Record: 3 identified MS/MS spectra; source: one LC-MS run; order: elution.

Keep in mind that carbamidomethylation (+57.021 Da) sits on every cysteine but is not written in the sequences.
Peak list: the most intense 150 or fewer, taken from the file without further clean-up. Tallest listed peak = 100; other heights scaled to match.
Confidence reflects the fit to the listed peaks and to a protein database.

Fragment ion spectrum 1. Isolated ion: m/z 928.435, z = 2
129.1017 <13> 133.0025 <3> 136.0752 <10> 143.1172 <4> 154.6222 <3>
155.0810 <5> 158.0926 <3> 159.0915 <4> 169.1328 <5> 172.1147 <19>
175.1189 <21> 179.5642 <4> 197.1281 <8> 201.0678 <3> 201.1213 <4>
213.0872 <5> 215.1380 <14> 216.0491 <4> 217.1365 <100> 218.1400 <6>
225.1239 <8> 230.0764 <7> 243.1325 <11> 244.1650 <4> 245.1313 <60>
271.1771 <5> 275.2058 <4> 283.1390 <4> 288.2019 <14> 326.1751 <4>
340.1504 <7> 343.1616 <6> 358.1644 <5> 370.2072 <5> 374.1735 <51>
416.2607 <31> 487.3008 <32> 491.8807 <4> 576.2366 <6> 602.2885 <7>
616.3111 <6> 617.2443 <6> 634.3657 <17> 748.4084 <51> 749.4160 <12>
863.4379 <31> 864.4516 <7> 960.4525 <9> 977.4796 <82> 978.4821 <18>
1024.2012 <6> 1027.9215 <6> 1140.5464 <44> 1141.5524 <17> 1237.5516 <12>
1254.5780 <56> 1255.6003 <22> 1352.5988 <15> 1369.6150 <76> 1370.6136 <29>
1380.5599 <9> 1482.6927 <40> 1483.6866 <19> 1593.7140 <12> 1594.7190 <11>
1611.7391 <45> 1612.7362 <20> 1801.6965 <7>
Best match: MIELDNYNDNFAQIR (0.99)
Calculated monoisotopic mass: 1854.8570 Da; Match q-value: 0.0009; Species: Pseudoramibacter alactolyticus; Precursor neutral mass: 1854.855 Da
Interpreted peaks:
217.1365: a2
977.4796: y8
1369.6150: y11
245.1313: b2
1254.5780: y10
748.4084: y6
374.1735: b3
1611.7391: y13
1140.5464: y9
1482.6927: y12
487.3008: y4
863.4379: y7
416.2607: y3
1370.6136: y11 iso1
175.1189: y1
1612.7362: y13 iso1
1483.6866: y12 iso1
978.4821: y8 iso1
1141.5524: y9 iso1
634.3657: y5
215.1380: int. IE-CO
288.2019: y2
1237.5516: y10-NH3
1593.7140: y13-H2O
749.4160: y6 iso1
243.1325: int. IE
1594.7190: y13-H2O iso1
136.0752: imm Y
960.4525: y8-NH3
225.1239: int. IE-H2O
602.2885: b5
230.0764: int. DN
343.1616: int. LDN
218.1400: a2 iso1
271.1771: y2-NH3
158.0926: y1-NH3

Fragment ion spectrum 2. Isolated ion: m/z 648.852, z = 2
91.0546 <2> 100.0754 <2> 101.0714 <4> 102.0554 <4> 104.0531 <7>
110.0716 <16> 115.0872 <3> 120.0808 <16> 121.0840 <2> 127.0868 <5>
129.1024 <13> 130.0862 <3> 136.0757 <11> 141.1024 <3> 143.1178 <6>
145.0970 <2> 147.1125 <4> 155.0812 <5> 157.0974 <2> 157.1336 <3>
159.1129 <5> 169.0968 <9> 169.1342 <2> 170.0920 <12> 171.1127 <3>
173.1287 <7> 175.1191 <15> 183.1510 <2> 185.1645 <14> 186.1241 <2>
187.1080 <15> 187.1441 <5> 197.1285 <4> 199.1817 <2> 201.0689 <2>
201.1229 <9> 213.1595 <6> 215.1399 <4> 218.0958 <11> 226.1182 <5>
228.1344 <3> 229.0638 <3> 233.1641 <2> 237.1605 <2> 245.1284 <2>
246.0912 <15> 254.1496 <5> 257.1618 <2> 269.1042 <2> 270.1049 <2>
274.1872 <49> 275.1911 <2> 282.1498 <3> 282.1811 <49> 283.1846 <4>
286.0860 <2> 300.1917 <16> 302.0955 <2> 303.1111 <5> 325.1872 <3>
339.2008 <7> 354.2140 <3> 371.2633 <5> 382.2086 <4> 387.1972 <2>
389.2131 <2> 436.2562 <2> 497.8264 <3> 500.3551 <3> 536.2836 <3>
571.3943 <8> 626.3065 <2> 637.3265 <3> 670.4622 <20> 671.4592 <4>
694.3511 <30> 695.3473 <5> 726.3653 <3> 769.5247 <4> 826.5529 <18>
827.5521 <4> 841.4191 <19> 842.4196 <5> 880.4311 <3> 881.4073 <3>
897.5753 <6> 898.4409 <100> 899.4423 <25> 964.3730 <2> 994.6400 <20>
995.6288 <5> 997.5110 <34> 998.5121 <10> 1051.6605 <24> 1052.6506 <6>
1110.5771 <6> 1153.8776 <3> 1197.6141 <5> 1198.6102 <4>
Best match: VSLVGFGTFDVR (0.99)
Calculated monoisotopic mass: 1295.6874 Da; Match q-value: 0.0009; Species: Pseudoramibacter alactolyticus; Precursor neutral mass: 1295.689 Da
Interpreted peaks:
898.4409: y8
282.1811: b3-H2O
274.1872: y2
997.5110: y9
694.3511: y6
899.4423: y8 iso1
841.4191: y7
120.0808: imm F
300.1917: b3
187.1080: b2
175.1191: y1
185.1645: int. LV-CO
129.1024: int. VG-CO
998.5121: y9 iso1
201.1229: int. SL
169.0968: b2-H2O
173.1287: int. SL-CO
213.1595: int. LV
159.1129: a2
842.4196: y7 iso1
1197.6141: y11
1198.6102: y11 iso1
283.1846: b3-H2O iso1
880.4311: y8-H2O
637.3265: y5
881.4073: y8-NH3
536.2836: y4
157.0974: int. VG
257.1618: y2-NH3
389.2131: y3
275.1911: y2 iso1
121.0840: imm F iso1

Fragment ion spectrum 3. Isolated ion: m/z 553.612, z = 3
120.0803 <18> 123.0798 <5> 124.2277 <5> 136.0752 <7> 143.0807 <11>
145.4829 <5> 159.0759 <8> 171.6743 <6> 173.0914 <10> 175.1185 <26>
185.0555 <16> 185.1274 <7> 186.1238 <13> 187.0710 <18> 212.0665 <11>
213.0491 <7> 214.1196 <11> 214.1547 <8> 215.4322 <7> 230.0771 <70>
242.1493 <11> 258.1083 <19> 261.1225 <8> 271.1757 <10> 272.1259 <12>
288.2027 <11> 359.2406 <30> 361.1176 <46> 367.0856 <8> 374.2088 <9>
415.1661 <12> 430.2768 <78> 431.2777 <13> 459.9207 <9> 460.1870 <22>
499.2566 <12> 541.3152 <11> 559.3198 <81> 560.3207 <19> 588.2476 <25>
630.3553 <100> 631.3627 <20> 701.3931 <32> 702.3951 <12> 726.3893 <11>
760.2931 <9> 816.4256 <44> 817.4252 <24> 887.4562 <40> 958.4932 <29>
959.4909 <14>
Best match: DNMVQIAADAAEAAIR (0.99)
Calculated monoisotopic mass: 1657.8094 Da; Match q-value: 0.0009; Species: Pseudoramibacter alactolyticus; Precursor neutral mass: 1657.814 Da
Interpreted peaks:
630.3553: y6
559.3198: y5
430.2768: y4
230.0771: b2
361.1176: b3
816.4256: y8
887.4562: y9
701.3931: y7
359.2406: y3
958.4932: y10
175.1185: y1
588.2476: b5
817.4252: y8 iso1
460.1870: b4
631.3627: y6 iso1
560.3207: y5 iso1
258.1083: int. AAD
187.0710: int. AD
959.4909: y10 iso1
431.2777: y4 iso1
272.1259: int. AAE
702.3951: y7 iso1
242.1493: int. QI
143.0807: int. AA
541.3152: y5-H2O
212.0665: b2-H2O
288.2027: y2
271.1757: y2-NH3
214.1547: int. QI-CO
159.0759: int. AD-CO
213.0491: b2-NH3
185.1274: int. IA

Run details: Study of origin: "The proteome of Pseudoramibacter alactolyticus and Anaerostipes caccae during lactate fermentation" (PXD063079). Organisms in this study: Anaerostipes caccae and Pseudoramibacter alactolyticus. Proteolysis was carried out with trypsin. Spectra from Q Exactive, fragmentation method HCD.